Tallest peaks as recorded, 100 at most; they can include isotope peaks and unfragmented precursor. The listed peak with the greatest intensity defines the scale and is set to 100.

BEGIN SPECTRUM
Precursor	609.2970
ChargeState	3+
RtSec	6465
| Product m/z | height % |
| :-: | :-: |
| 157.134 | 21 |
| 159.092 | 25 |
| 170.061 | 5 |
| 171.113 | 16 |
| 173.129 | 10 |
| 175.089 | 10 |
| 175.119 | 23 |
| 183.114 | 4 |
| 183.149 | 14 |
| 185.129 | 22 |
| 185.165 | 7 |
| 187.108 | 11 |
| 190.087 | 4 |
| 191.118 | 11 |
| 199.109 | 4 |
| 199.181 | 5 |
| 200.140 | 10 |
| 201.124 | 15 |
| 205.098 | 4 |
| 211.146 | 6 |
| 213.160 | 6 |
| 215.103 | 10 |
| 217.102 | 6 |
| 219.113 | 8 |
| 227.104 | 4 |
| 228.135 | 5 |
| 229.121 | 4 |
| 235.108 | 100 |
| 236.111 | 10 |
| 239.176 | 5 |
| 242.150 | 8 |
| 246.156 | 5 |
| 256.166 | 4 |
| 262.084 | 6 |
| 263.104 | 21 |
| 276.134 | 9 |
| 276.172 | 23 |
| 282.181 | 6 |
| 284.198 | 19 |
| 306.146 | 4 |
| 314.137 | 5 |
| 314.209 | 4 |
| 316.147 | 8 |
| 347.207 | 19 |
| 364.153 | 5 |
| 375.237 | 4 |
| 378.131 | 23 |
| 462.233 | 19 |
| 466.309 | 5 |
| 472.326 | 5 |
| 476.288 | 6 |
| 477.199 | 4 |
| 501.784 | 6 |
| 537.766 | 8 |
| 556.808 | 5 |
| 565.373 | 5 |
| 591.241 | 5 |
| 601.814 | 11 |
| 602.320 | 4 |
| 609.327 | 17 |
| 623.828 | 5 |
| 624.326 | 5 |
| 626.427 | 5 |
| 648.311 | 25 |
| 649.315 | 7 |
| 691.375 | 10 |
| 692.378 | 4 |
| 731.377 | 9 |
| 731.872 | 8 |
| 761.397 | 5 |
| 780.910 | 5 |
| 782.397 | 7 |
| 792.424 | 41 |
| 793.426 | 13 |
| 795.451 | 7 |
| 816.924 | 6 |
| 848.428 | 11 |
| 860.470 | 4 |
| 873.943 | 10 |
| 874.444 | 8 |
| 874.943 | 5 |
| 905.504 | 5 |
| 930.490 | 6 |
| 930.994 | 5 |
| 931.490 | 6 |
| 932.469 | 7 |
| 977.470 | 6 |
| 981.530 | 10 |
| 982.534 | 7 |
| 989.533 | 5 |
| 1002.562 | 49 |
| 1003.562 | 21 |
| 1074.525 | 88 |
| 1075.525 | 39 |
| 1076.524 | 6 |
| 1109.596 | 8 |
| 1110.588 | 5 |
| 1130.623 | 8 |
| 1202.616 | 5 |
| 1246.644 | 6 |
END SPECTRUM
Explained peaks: 175.12 -> y1 +R, 246.16 -> y2 +A, 347.21 -> y3 +T, 462.23 -> y4 +D, 648.31 -> y5 +W, 761.40 -> y6 +L, 848.43 -> y7 +S, 977.47 -> y8 +E, 1074.53 -> y9 +P, 537.77 -> y9^2+, 1202.62 -> y10 +K, 601.81 -> y10^2+, 782.40 -> y13^2+ +DVF, 263.10 -> b2 +DF, 378.13 -> b3 +D, 477.20 -> b4 +V, 316.15 -> y5-NH3^2+, 235.11 -> a2, 173.13 -> int(SL-CO), 183.11 -> int(SL-H2O), 187.11 -> int(DV-CO), 199.11 -> int(PE-CO), 201.12 -> int(SL), 215.10 -> int(DV), 227.10 -> int(PE), 276.17 -> int(FK), 314.14 -> int(PES), 159.09 -> W immonium, 236.11 -> a2 isotope, 602.32 -> y10^2+ isotope, 649.32 -> y5 isotope, 1075.53 -> y9 isotope, 1076.52 -> y9 2nd isotope
Shortlist:
1. DFDVFKPESLWDTAR - 0.99
Modifications: none | Theoretical neutral mass: 1824.8683 Da | Error: +0.5 ppm | Measured neutral mass: 1824.869 Da | Order not shown by the fragments: D1-F2
Likely also present: LAAFGLLDAVSQHQWGHELIAR, 4+, precursor 608.83. Ions: 185.13 -> b2, 256.17 -> b3, 472.33 -> y4, 795.45 -> y7, 981.53 -> y8, 1109.60 -> y9, 1246.64 -> y10

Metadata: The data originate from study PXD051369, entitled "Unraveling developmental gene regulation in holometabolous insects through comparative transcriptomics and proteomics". The sample was prepared from Bombyx mori. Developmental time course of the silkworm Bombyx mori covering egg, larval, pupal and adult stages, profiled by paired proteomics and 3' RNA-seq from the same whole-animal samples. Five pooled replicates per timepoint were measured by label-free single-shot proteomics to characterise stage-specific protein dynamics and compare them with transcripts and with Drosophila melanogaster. Sample details: material: whole animal; time: pupa, day 3 post-pupation; stage: pupa. The proteins were cleaved with trypsin. The mass spectrometer used was Orbitrap Exploris 480, with HCD as the fragmentation method.